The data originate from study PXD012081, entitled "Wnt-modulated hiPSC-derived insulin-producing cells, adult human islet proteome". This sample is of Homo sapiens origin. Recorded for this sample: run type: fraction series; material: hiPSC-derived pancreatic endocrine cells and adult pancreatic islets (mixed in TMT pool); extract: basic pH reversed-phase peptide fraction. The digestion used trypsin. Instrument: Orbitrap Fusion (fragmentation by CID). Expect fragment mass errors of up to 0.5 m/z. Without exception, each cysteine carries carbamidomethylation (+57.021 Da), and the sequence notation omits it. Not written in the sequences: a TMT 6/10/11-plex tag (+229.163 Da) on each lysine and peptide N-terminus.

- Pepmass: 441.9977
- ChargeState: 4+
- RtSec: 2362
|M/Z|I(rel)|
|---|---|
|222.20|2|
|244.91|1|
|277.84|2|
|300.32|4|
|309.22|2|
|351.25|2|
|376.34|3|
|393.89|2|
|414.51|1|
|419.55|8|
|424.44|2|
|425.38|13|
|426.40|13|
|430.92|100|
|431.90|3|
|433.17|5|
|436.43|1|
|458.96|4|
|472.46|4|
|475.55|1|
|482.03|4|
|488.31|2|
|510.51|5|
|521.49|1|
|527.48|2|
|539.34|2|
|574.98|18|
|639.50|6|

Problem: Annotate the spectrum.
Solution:
- y1 +K, 376.34
- b9++, 574.98

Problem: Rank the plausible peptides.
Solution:
- GQGQSVQM[Oxidation]SGAIK (99%)

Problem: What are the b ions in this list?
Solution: b9.